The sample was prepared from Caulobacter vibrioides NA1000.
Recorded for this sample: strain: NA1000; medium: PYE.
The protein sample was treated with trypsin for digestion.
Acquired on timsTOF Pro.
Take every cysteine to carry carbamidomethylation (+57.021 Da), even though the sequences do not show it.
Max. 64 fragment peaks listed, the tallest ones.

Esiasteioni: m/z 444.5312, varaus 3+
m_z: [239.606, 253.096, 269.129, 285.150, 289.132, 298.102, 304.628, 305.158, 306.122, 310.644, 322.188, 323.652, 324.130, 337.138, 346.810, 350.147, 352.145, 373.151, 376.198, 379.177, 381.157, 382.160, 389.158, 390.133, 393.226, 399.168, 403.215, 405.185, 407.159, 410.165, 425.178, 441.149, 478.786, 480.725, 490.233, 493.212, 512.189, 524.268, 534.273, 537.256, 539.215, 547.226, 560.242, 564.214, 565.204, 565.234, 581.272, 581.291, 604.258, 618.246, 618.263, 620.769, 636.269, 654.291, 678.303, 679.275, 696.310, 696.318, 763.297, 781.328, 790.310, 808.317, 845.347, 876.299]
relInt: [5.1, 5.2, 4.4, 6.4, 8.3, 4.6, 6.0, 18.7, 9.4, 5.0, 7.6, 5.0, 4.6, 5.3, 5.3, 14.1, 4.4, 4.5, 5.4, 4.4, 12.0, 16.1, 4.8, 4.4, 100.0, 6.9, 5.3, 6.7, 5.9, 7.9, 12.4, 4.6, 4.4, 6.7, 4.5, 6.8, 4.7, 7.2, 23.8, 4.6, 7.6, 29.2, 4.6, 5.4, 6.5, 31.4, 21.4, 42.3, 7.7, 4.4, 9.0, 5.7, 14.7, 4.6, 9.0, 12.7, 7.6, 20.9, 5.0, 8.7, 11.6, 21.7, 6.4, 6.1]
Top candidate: ADHGPSAN[+0.9840]GMAFR, near certain
Modified residues: deamidation on N8; Molecular formula: C55H82N18O19S; Calculated monoisotopic mass: 1330.5724 Da; Error: -0.5 ppm; Intensity explained: 52%; Cleavages seen: 9 of 12; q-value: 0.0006; Residues whose order the peaks leave open: A1-H3, F12-R13
Peak assignments:
239.606	b5^2+
253.096	internal DH
305.158	y2-NH3
306.122	b3-H2O
322.188	y2
324.130	b3
376.198	y3-NH3
381.157	b4
393.226	y3
524.268	y4
547.226	b6-H2O
565.234	b6
581.291	y5
618.263	b7-H2O
636.269	b7
679.275	y6-NH3
696.310	y6
790.310	b9-H2O
808.317	b9